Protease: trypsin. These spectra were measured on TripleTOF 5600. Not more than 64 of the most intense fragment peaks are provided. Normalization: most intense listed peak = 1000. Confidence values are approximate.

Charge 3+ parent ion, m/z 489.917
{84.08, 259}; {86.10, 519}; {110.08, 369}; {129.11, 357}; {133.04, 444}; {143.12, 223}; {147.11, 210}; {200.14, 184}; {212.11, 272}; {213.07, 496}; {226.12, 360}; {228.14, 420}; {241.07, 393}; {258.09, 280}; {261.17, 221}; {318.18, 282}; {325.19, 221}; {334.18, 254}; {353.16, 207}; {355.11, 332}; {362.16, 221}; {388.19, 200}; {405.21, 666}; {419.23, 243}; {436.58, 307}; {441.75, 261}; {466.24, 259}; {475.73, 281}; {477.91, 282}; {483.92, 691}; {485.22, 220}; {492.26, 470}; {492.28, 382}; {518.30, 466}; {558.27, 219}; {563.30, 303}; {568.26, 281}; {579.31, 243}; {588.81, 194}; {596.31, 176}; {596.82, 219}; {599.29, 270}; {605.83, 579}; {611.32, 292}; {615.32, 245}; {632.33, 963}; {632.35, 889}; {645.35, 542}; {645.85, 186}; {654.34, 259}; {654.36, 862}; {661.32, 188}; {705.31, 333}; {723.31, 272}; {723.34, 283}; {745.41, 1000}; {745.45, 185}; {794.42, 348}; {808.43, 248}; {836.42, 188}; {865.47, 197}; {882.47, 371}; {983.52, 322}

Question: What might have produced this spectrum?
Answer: C[+57.0215]PNLTHLNLSGNK 0.99

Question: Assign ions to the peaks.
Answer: 86.10 -> immonium L/I; 133.04 -> a1; 147.11 -> y1; 258.09 -> b2; 318.18 -> y3; 325.19 -> internal PNL; 353.16 -> b6-H2O^2; 355.11 -> b3-NH3; 362.16 -> b6^2; 388.19 -> y4-NH3; 405.21 -> y4; 436.58 -> y12^3; 441.75 -> y8^2; 475.73 -> b8^2; 483.92 -> precursor-H2O^3; 485.22 -> b4; 492.26 -> y9^2; 518.30 -> y5; 563.30 -> internal PNLTH; 568.26 -> b5-H2O; 596.82 -> y11-H2O^2; 605.83 -> y11^2; 615.32 -> y6-NH3; 632.33 -> y6; 645.35 -> y12-H2O^2; 645.85 -> y12-NH3^2; 654.36 -> y12^2; 661.32 -> b12^2; 705.31 -> b6-H2O; 723.31 -> b6; 745.41 -> y7; 836.42 -> b7; 865.47 -> y8-NH3; 882.47 -> y8; 983.52 -> y9